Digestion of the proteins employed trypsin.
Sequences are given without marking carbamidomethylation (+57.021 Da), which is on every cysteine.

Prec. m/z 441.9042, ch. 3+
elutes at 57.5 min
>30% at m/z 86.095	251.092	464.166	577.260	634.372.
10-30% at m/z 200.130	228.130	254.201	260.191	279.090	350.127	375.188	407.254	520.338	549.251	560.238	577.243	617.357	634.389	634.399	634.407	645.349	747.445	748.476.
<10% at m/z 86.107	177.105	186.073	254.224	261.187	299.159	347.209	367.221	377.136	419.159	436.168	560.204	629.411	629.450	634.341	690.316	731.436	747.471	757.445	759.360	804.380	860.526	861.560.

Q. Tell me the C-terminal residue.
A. K, lysine.

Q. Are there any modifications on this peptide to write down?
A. None.

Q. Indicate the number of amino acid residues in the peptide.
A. Length: 11 residues.

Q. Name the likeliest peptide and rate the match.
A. DYANIINLFLK, very high, 99%

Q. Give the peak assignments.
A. 464.166 b4, 577.260 b5, 251.092 a2, 86.095 immonium L/I, 634.389 y5, 279.090 b2, 375.188 internal NLF, 350.127 b3, 260.191 y2, 617.357 y5-NH3, 407.254 y3, 560.238 b5-NH3, 228.130 internal NI, 520.338 y4, 549.251 a5, 747.471 y6, 436.168 a4, 299.159 internal ANI, 804.380 b7, 860.526 y7, 690.316 b6

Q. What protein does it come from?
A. 2-hydroxy-6-oxohepta-2,4-dienoate hydrolase (BCM300_00767, A0A238GV23, Helicobacter pylori), residues 76 to 86; it is shared, with other genes numbering 28.